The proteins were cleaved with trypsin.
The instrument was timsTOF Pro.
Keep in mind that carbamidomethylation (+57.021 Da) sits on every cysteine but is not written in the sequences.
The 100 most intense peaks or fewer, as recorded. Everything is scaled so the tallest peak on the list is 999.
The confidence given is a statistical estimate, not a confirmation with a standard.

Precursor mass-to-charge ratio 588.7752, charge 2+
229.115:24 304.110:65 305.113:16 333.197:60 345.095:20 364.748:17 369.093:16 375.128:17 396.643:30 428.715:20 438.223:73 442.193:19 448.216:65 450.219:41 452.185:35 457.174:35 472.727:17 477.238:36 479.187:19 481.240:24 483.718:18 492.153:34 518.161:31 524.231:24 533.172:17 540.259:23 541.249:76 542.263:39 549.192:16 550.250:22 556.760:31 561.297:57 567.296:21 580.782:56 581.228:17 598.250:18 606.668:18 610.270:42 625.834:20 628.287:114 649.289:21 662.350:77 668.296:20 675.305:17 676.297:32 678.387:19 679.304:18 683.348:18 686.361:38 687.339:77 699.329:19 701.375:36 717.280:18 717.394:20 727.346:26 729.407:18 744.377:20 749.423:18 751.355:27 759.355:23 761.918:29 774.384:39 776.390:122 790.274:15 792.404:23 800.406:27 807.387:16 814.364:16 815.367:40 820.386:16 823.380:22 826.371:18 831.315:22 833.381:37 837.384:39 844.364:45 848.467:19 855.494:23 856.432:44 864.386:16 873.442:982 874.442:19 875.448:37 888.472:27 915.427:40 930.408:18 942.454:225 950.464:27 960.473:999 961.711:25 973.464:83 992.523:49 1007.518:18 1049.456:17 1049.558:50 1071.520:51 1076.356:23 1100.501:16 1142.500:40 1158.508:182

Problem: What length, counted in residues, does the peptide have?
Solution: It has 10 residues.

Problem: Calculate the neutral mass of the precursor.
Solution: Evaluating 2 × (m/z − 1.00728) gives 1175.536 Da.

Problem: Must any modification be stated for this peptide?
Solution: No modifications to list.

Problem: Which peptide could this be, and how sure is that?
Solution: SESPNTLDWK, probability 0.99

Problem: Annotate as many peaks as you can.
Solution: 229.115 LD internal, 304.110 b3, 305.113 b3 isotope, 428.715 y7-17(2+), 448.216 y3, 561.297 y4, 598.250 b6-18, 662.350 y5, 759.355 y6-17, 776.390 y6, 844.364 b8, 873.442 y7, 874.442 y7 isotope, 942.454 y8-18, 960.473 y8